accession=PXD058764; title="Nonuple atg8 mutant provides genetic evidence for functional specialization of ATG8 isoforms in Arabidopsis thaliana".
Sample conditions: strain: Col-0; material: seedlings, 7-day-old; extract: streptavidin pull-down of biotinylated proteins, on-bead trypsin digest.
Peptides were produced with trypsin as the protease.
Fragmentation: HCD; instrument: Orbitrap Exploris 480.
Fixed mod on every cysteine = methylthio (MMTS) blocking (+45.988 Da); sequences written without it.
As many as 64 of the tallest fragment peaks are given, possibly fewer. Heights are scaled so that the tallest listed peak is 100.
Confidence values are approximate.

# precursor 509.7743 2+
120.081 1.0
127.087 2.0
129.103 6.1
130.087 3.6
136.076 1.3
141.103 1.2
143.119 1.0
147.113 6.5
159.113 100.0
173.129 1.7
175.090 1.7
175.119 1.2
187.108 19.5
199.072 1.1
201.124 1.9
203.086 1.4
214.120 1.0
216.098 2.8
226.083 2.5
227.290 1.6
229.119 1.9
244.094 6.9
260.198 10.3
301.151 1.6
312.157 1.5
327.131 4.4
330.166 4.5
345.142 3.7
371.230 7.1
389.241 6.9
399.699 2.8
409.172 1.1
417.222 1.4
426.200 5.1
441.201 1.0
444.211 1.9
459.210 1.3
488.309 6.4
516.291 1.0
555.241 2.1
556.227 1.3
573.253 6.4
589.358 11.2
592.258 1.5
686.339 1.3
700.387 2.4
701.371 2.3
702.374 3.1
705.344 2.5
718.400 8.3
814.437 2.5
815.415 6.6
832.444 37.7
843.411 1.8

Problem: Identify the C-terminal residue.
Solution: Lysine, symbol K.

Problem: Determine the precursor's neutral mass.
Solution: Subtract 1.00728 from the m/z and multiply the result by 2: 1017.534 Da.

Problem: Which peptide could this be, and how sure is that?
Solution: {"SVNETVELK": "99%"}

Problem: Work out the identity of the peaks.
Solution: 129.103 -> y1-H2O | 130.087 -> y1-NH3 | 147.113 -> y1 | 159.113 -> a2 | 173.129 -> int(TV-CO) | 187.108 -> b2 | 201.124 -> int(TV) | 214.120 -> int(VN) | 216.098 -> int(NE-CO) | 226.083 -> int(NE-H2O) | 229.119 -> int(VE) | 244.094 -> int(NE) | 260.198 -> y2 | 301.151 -> b3 | 312.157 -> int(ETV-H2O) | 327.131 -> int(NET-H2O) | 330.166 -> int(ETV) | 345.142 -> int(NET) | 371.230 -> y3-H2O | 389.241 -> y3 | 444.211 -> int(VNET) | 459.210 -> int(ETVE) | 488.309 -> y4 | 589.358 -> y5 | 700.387 -> y6-H2O | 701.371 -> y6-NH3 | 718.400 -> y6 | 814.437 -> y7-H2O | 815.415 -> y7-NH3 | 832.444 -> y7

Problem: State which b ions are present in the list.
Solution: b2 and b3.

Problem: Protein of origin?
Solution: Phragmoplastin DRP1A (DRP1A, P42697), residues 440 to 448 (not unique: other genes encoding it, 1).